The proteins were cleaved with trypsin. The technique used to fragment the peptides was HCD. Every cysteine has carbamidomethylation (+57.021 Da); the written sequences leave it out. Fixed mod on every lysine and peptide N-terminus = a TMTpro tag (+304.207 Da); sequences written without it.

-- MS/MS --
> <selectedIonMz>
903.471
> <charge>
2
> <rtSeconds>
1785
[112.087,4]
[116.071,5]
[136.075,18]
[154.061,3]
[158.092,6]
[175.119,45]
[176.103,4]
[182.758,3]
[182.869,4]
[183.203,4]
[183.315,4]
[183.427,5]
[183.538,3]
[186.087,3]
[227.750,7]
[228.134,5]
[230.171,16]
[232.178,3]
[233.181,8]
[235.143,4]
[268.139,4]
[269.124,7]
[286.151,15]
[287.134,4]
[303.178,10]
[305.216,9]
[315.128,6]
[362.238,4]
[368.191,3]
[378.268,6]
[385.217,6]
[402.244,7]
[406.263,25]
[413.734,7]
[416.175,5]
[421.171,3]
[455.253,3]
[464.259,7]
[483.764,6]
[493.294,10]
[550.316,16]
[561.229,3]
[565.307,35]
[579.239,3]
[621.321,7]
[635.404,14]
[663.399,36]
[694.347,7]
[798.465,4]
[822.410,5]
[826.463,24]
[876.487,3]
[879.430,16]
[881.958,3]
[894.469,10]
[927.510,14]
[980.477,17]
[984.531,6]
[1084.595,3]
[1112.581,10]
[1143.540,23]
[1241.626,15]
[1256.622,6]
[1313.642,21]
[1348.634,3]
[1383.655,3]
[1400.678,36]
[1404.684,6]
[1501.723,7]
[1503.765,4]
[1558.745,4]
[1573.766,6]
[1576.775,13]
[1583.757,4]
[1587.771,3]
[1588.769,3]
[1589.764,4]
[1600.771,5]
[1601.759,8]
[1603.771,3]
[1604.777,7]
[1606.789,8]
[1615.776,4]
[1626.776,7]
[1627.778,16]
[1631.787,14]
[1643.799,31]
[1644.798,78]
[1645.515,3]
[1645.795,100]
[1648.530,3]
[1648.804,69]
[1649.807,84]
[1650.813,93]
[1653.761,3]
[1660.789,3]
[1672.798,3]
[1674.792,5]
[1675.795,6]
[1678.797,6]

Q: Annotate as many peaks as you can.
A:
112.09  imm(R-NH3)
136.08  imm(Y)
158.09  y1-NH3
175.12  y1
269.12  TGQ-H2O internal
286.15  y2-NH3
287.13  TGQ internal
303.18  y2
305.22  whole tag
315.13  GQE internal
378.27  a1
385.22  y3-NH3
402.24  y3
406.26  b1
416.18  TGQE internal
421.17  QEY internal
493.29  b2
550.32  b3
565.31  y4
635.40  a4
663.40  b4
694.35  y5
798.47  a5
822.41  y6
826.46  b5
879.43  y7
894.47  parent-H2O++
927.51  b6
980.48  y8
984.53  b7
1084.60  a8
1112.58  b8
1143.54  y9
1241.63  b9
1256.62  y10
1313.64  y11
1383.66  y12-NH3
1400.68  y12
1404.68  b10
1503.77  b11

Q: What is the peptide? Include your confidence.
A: TSGLYTGQEYVQR
Probability correct: 0.99

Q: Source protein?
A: V-type proton ATPase 116 kDa subunit a 2 (ATP6V0A2, Q9Y487), residues 638 to 650.

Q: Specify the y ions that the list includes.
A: y1, y2, y3, y4, y5, y6, y7, y8, y9, y10, y11 and y12.

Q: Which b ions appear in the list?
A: b1, b2, b3, b4, b5, b6, b7, b8, b9, b10 and b11.

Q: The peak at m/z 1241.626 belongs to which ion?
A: m/z 1241.626 corresponds to b9, i.e. the first 9 residues (TSGLYTGQE), charge 1+.